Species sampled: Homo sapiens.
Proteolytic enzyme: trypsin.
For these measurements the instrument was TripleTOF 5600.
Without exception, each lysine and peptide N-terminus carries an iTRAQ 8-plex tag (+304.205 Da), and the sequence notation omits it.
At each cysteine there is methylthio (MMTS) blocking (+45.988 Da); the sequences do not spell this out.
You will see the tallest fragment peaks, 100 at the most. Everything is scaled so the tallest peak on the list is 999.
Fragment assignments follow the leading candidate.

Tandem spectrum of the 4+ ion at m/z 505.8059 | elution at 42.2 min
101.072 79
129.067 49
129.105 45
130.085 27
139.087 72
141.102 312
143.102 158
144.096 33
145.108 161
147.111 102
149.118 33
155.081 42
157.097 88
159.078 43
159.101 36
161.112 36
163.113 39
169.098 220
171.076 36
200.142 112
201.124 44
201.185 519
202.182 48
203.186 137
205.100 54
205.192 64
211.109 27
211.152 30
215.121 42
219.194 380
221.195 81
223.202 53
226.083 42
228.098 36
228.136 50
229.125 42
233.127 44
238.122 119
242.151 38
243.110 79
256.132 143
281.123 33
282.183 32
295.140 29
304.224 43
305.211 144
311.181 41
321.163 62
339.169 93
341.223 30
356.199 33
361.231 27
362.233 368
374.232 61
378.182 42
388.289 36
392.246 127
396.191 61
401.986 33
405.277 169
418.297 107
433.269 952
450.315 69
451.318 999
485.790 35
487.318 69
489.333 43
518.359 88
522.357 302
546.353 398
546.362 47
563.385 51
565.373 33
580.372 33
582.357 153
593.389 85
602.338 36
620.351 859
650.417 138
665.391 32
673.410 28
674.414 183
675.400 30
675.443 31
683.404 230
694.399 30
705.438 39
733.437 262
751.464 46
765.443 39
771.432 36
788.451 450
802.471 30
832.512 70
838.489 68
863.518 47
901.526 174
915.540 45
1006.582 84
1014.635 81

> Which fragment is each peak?
y1 (451.318), y2 (522.357), y3 (593.389), y4 (650.417), y5 (751.464), y6 (838.489), y8 (1006.582), b1 (362.233), b2 (433.269), b3 (546.353), b4 (674.414), b5 (788.451), b6 (901.526), b7 (1014.635), y5-H2O (733.437), y11-NH3++ (665.391), b5-NH3 (771.432), a2 (405.277), a3 (518.359), internal-PA-CO (141.102), internal-AS (159.078), internal-PA (169.098), internal-NI (228.136), internal-LQ (242.151), internal-QN (243.110), internal-IPA (282.183), immonium Q (101.072), tag ion (305.211)

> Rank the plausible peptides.
GALQNIIPASTGAAK (0.99)